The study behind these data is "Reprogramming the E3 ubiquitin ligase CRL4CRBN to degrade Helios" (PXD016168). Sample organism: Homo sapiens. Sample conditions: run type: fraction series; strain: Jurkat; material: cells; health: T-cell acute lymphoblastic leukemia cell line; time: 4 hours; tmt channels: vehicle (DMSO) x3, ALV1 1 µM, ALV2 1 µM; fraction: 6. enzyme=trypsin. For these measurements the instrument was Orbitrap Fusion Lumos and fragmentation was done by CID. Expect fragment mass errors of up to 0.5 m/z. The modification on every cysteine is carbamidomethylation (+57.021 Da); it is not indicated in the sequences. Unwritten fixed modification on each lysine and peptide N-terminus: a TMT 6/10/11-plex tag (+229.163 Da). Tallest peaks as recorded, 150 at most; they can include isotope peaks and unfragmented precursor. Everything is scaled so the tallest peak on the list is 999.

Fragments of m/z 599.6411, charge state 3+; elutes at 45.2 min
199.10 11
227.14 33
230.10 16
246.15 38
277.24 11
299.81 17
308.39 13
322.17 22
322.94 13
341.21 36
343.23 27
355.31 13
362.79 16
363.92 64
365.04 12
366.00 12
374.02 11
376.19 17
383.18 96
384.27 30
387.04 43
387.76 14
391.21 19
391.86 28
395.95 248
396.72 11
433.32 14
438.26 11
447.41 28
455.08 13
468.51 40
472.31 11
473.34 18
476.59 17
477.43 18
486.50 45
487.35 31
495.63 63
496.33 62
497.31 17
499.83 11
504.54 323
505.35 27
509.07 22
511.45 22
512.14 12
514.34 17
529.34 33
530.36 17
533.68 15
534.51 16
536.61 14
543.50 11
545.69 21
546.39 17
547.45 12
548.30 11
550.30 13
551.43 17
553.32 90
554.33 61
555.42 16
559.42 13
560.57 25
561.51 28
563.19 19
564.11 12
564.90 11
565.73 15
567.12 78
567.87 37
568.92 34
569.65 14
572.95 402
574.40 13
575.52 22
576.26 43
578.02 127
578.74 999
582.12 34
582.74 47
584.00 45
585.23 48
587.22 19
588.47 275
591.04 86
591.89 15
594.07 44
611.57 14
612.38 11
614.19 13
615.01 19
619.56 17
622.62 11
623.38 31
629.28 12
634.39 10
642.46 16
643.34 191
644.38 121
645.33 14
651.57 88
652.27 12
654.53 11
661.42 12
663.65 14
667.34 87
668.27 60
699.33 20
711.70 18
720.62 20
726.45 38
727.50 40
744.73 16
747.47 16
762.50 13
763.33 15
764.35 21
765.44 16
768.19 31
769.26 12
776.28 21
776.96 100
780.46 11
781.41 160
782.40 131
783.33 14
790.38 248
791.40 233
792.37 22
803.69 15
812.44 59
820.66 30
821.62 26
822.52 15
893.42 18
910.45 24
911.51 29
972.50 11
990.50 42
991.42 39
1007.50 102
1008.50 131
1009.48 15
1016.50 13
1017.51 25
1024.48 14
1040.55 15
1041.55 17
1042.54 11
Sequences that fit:
1) LWNM(ox)PENNGLHAR 0.99
PTMs: oxidation on M4
Calculated monoisotopic mass: 1795.8991 Da
Explained intensity: 28%
Cleavages seen: 11 of 12
Source protein: Lariat debranching enzyme (DBR1, Q9UK59)
Protein's organism: Homo sapiens
Observed mass: 1795.901 Da
Stretches of unproven order: A12-R13
Fragment ions: y2 (246.15), b1 (343.23), y3 (383.18), y3 13C (384.27), b4²⁺ (395.95), y4 (496.33), y4 13C (497.31), y9²⁺ (504.54), b2 (529.34), y5 (553.32), y10²⁺ (578.02), b3 (643.34), b9²⁺ (651.57), y6 (667.34), y7 (781.41), b4 (790.38), y8 (910.45), y9 (1007.50)